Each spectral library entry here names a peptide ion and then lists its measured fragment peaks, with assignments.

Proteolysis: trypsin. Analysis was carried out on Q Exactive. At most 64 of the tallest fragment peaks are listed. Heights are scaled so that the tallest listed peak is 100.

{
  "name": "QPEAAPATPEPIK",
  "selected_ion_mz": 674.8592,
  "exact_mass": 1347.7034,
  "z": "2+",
  "ms2": {"338.134": [100, "b3-17"], "852.481": [94, "y8"], "409.171": [57, "b4-17"], "357.249": [55, "y3"], "665.854": [53, "precursor-18^2"], "129.102": [41, "y1-18"], "583.345": [38, "y5"], "110.072": 37, "201.087": [34, "internal EA"], "147.113": [34, "y1"], "102.055": [33, "Imm-E"], "208.108": [33, "b2-18"], "209.092": [30, "b2-17"], "974.460": [27, "b10-18"], "175.119": 24, "136.075": 24, "183.149": [19, "internal PI-28"], "215.139": 18, "130.086": [16, "y1-17"], "227.102": [14, "internal PE"], "120.081": 14, "748.363": [14, "b8-18"], "169.097": [14, "internal AP"], "381.175": 13, "479.226": [13, "b5-18"], "923.515": [13, "y9"], "211.144": [12, "internal PI"], "270.145": [10, "internal PAT"], "496.240": [10, "internal PATPE"], "480.211": [10, "b5-17"], "426.744": [9, "y8^2"], "684.390": [9, "y6"], "207.112": 9, "101.071": [9, "a1"], "236.103": 9, "1123.602": [8, "y11"], "994.563": [8, "y10"], "408.188": [8, "b4-18"], "129.066": 8, "181.097": [8, "internal TP-18"], "310.140": 7, "834.465": [7, "y8-18"], "158.092": 7, "502.250": 7, "197.128": 7, "199.108": [6, "internal TP"], "141.102": [6, "internal AP-28"], "235.107": 6, "946.455": 6, "183.113": 6, "730.349": 6, "391.161": 6, "451.227": 6, "1184.583": [6, "b12-18"], "755.423": [5, "y7"], "171.076": 5, "155.081": 5, "337.151": [5, "b3-18"], "906.411": 5, "1124.590": 5, "324.154": [5, "internal PEP"], "180.113": 5, "226.119": [5, "b2"], "244.093": 5}
}
How sure: 99%